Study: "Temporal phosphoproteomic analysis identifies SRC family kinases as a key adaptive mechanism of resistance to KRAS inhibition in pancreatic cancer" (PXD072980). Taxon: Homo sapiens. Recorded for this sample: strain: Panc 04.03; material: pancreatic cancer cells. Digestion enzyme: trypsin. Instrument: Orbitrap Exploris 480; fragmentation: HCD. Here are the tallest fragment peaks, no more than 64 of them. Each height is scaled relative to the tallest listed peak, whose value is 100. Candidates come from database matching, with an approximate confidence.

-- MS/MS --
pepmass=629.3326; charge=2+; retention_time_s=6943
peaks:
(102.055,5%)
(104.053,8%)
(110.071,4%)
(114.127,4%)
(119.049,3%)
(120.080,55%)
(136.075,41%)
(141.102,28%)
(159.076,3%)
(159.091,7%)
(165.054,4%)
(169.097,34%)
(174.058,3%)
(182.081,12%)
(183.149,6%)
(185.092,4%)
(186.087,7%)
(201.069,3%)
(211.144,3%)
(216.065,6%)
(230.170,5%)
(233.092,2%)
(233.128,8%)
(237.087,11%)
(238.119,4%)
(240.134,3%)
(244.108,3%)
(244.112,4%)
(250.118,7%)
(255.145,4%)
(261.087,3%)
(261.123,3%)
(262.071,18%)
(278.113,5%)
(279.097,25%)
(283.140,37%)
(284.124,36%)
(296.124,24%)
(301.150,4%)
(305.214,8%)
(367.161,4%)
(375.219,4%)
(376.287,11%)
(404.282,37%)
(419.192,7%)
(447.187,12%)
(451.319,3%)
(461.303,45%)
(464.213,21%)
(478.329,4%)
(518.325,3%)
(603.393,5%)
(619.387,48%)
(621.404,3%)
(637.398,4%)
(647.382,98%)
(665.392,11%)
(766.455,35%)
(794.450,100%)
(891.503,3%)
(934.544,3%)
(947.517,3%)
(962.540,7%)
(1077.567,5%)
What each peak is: 182.081 is y1, 296.124 is y2, 367.161 is y3, 464.213 is y4, 404.282 is b1, 461.303 is b2, 647.382 is b3, 794.450 is b4, 891.503 is b5, 962.540 is b6, 278.113 is y2-H2O, 279.097 is y2-NH3, 447.187 is y4-NH3, 376.287 is a1, 619.387 is a3, 766.455 is a4, 934.544 is a6, 141.102 is PA-CO internal, 169.097 is PA internal, 186.087 is AN internal, 244.108 is GW internal, 283.140 is PAN internal, 120.080 is immonium F, 136.075 is immonium Y, 159.091 is immonium W, 305.214 is intact tag
Putative IDs:
1. (+304.21)-VGWFPANY (confidence 0.99)
Molecular formula: C56[13C]7H85N11[15N]2O14; Mass error: -0.6 ppm; Intensity explained: 77%; Source protein: Proto-oncogene vav (VAV1, P15498); Protein positions: 829-836; Measured neutral mass: 1256.651 Da; Cleavage: one end was not made by the enzyme; Residues the ladder does not order: none